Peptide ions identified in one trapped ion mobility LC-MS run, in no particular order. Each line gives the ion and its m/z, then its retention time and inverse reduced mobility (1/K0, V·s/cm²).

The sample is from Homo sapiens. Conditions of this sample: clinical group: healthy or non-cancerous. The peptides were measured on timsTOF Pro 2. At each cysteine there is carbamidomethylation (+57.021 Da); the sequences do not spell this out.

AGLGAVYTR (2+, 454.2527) RT 21.2 min; 1/K0 = 0.772
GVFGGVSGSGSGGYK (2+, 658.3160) RT 26.3 min; 1/K0 = 0.911
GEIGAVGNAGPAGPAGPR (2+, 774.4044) RT 22.9 min; 1/K0 = 0.959
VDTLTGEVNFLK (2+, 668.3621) RT 59.2 min; 1/K0 = 0.925
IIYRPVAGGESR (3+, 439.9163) RT 13.4 min; 1/K0 = 0.755
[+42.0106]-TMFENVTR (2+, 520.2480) RT 56.6 min; 1/K0 = 0.824
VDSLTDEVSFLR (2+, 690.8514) RT 64.3 min; 1/K0 = 0.942